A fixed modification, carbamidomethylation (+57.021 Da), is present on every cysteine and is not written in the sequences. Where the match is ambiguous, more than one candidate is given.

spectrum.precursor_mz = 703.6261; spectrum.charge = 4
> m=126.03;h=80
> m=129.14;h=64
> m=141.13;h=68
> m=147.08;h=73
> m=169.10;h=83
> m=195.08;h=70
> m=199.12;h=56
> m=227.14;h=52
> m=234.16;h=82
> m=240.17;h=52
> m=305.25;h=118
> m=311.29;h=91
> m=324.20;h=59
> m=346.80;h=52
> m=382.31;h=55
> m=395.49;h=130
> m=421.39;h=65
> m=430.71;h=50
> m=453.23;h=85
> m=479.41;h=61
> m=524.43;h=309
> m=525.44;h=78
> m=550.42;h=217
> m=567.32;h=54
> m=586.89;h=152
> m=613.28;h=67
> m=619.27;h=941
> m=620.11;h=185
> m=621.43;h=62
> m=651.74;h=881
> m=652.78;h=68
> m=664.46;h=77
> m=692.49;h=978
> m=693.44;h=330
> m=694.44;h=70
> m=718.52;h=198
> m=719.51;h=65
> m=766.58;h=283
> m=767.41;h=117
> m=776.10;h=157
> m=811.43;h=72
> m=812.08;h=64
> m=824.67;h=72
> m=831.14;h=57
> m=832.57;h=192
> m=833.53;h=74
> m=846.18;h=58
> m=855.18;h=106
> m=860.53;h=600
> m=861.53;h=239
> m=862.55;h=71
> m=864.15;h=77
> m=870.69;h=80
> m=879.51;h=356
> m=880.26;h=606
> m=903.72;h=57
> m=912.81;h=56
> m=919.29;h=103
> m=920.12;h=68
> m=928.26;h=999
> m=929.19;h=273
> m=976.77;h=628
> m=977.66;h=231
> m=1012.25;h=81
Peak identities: 129.14 -> y1-H2O; 147.08 -> y1; 234.16 -> y2; 240.17 -> b3; 305.25 -> y3; 311.29 -> b7^2; 346.80 -> b8^2; 382.31 -> b4; 395.49 -> b9^2; 453.23 -> b5; 479.41 -> b11^2; 524.43 -> b6; 525.44 -> b6 M+1; 550.42 -> y5-NH3; 567.32 -> y5; 586.89 -> y15^3; 619.27 -> y16^3; 621.43 -> b7; 651.74 -> y17^3; 692.49 -> b8; 693.44 -> b8 M+1; 766.58 -> y13^2; 831.14 -> y14^2; 860.53 -> b10; 861.53 -> b10 M+1; 870.69 -> y15-H2O^2; 879.51 -> y15^2; 928.26 -> y16^2; 976.77 -> y17^2; 1012.25 -> y18^2
Best match: AAPK[Methyl]AAPAPAPPPEPERPKEVEFDASK, probability 85%; other, probability 15%
Mods: methylation on K4
Elemental formula: C127H199N33O39
Backbone bonds with an ion: 16 of 26
Taxon: Homo sapiens
Precursor neutral mass: 2810.475 Da

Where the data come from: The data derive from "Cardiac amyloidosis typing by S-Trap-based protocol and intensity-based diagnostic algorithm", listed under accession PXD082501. Organism(s): Homo sapiens. The study proposes an S-Trap-based microproteomics workflow on laser-capture microdissected Congo-red-positive areas of endomyocardial biopsies, with an intensity-based scoring algorithm for amyloid typing. Mass spectrometry typing was compared with immunohistochemistry and clinical data in patients with cardiac amyloidosis and inconclusive immunohistochemistry or atypical phenotype. Sample conditions: material: endomyocardial biopsy, amyloid-rich microdissected area; clinical group: cardiac amyloidosis; extract: S-Trap tryptic digest. Protease used: trypsin. The spectra come from Orbitrap Fusion, and fragmentation was by HCD. Fragment masses are of low resolution, good to about 0.5 m/z.